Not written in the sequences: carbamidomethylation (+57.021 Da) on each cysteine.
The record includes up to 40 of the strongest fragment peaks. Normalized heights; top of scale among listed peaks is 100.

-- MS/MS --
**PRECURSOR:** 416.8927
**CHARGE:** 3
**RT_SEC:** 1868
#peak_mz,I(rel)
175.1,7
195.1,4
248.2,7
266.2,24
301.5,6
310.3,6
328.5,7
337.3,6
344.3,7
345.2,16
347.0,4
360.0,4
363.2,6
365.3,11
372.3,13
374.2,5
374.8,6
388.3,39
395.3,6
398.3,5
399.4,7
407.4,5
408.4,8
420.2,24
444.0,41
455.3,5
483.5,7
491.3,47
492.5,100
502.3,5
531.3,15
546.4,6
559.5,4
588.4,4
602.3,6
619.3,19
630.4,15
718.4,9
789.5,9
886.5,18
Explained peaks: y1 +R 175.1, y4 +GGM 420.2, y5 +A 491.3, y6 +K 619.3, y6^2+ 310.3, y7 +V 718.4, y8 +A 789.5, y8^2+ 395.3, y10^2+ +PP 492.5, b6 531.3, b7 +V 630.4, b3-H2O 248.2, b3 or b6^2+ 266.2, b4-H2O or y3-H2O 345.2, y9^2+ or b10^2+ 444.0, y9 or b10 886.5
Peptide: AGHPPAVKAGGMR (0.99)
Modifications: none | Formula: C53H89N19O14S | Calculated monoisotopic mass: 1247.6557 Da | Precursor error: +0.4 ppm | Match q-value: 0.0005 | Protein match: Death-associated protein 1 (DAP, A0A6J0VEH7) | Residues whose order the peaks leave open: A1-H3, G10-M12

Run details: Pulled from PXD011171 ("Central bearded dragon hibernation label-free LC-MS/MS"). The sample derives from Pogona vitticeps. The protease used was trypsin. Instrument for these spectra: Orbitrap Fusion Lumos. The fragment scans are low resolution (about ±0.5 m/z).